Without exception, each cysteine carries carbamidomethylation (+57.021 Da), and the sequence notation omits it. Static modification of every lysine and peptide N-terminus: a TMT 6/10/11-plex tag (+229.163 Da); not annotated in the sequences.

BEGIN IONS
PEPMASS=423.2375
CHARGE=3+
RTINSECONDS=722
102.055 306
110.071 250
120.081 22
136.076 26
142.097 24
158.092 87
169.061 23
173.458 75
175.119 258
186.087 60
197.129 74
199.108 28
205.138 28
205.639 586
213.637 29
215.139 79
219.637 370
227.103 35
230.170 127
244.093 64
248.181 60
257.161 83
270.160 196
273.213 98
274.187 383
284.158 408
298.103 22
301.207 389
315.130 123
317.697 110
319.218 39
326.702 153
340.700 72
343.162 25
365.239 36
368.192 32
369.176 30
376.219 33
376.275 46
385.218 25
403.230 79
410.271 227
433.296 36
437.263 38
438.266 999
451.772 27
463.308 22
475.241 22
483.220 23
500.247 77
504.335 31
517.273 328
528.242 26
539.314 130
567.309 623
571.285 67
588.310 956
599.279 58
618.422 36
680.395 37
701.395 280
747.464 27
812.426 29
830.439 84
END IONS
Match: AHEIANEVR
Estimated probability: 0.99
PTMs: only the fixed ones; Elemental formula: C51[13C]4H91N16[15N]O17; Precursor error: +1.8 ppm; Bonds covered: 8 of 8; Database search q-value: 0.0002; Source protein: Dynein axonemal heavy chain 1 (DNAH1, Q9P2D7); Position in protein: 972-980; Taxon: Homo sapiens
Fragment annotation: 102.055 (immonium E) | 110.071 (immonium H) | 158.092 (y1-NH3) | 175.119 (y1) | 186.087 (internal-AN) | 219.637 (b2++) | 230.170 (intact tag) | 244.093 (internal-NE) | 257.161 (y2-NH3) | 273.213 (a1) | 274.187 (y2) | 284.158 (b3++) | 301.207 (b1) | 315.130 (internal-ANE) | 340.700 (b4++) | 343.162 (internal-NEV) | 376.219 (b5++) | 385.218 (y3-H2O) | 403.230 (y3) | 410.271 (a2) | 438.266 (b2) | 475.241 (y8-H2O++) | 500.247 (y4-NH3) | 517.273 (y4) | 539.314 (a3) | 567.309 (b3) | 571.285 (y5-NH3) | 588.310 (y5) | 680.395 (b4) | 701.395 (y6) | 812.426 (y7-H2O) | 830.439 (y7)

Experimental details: The analysed material came from Homo sapiens. Conditions of this sample: material: sperm from semen; clinical group: normal. Enzymatic digestion was performed using trypsin. Instrument: Orbitrap Fusion; fragmentation: HCD.